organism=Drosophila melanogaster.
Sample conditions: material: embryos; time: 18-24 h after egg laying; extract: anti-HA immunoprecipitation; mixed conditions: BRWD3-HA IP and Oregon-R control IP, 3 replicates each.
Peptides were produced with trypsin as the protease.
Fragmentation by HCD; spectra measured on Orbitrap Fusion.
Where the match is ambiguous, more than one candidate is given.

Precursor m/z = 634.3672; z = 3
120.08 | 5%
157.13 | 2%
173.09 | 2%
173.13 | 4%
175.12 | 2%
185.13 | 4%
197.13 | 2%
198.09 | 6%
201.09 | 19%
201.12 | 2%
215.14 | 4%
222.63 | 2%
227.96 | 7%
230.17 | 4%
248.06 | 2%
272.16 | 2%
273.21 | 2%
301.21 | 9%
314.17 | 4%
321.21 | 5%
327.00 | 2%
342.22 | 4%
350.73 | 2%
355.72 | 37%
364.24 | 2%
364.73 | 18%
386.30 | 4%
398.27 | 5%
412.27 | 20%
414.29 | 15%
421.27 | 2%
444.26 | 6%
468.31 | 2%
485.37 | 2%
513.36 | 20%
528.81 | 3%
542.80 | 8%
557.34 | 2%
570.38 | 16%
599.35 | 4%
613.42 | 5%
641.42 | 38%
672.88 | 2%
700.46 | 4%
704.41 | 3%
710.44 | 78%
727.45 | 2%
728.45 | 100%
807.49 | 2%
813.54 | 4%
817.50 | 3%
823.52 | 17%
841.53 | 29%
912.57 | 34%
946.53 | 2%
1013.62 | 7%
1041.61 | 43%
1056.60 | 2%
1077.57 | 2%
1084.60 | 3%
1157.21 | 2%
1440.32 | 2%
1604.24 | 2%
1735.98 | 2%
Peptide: (+229.16)-RVPELMEIFLPATR
Estimated probability: 90%
Mods: a TMT 6/10/11-plex tag on the N-terminus | Elemental formula: C84[13C]4H146N21[15N]O22S | Bonds covered: 7 of 13 | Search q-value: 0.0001 | From protein: AP-1 complex subunit gamma (AP-1gamma, Q7KVR8) | Residues: 208-221 | Species: Drosophila melanogaster | Order not fixed by the main ion series: R1-L5, P11-T13
Peak assignments: 175.12 [y1] | 444.26 [y4] | 222.63 [y4 2+] | 557.34 [y5] | 704.41 [y6] | 817.50 [y7] | 946.53 [y8] | 1077.57 [y9] | 1084.60 [b7] | 542.80 [b7 2+] | 599.35 [b8 2+] | 672.88 [b9 2+] | 468.31 [b2-NH3] | 807.49 [b5-NH3] | 120.08 [immonium F] | 230.17 [tag ion]